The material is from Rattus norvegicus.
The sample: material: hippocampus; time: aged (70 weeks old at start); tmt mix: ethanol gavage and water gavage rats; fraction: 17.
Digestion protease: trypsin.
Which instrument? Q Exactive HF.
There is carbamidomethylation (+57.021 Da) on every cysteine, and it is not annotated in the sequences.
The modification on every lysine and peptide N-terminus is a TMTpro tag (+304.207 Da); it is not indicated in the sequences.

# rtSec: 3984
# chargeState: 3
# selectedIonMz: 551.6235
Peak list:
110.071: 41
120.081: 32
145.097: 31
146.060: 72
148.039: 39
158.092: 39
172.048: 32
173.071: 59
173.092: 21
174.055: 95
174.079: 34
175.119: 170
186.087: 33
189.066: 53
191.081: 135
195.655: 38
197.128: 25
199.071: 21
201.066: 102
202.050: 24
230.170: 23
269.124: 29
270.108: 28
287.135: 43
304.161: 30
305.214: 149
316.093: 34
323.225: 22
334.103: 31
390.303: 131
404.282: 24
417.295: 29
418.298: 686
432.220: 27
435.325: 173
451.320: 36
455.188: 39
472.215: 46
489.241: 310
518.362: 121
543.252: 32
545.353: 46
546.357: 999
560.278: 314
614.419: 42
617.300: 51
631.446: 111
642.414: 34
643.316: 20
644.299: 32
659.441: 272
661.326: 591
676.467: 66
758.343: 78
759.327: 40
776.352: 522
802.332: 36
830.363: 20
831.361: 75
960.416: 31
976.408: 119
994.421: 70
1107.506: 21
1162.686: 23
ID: LQIW[Dioxidation]DTAGQER (75%) / LQLW[Dioxidation]DTAGQER (15%)
Leucine and isoleucine cannot be told apart here.
Precursor neutral mass: 1651.849 Da
Peak identities (best match): 175.119: y1, 304.161: y2, 432.220: y3, 489.241: y4, 560.278: y5, 661.326: y6, 776.352: y7, 994.421: y8, 1107.506: y9, 418.298: b1, 546.357: b2, 659.441: b3, 158.092: y1-NH3, 287.135: y2-NH3, 472.215: y4-NH3, 543.252: y5-NH3, 643.316: y6-H2O, 644.299: y6-NH3, 758.343: y7-H2O, 759.327: y7-NH3, 976.408: y8-H2O, 642.414: b3-NH3, 390.303: a1, 518.362: a2, 631.446: a3, 145.097: internal TA-CO, 173.092: internal TA, 186.087: internal GQ, 334.103: internal W[Dioxidation]D, 305.214: intact tag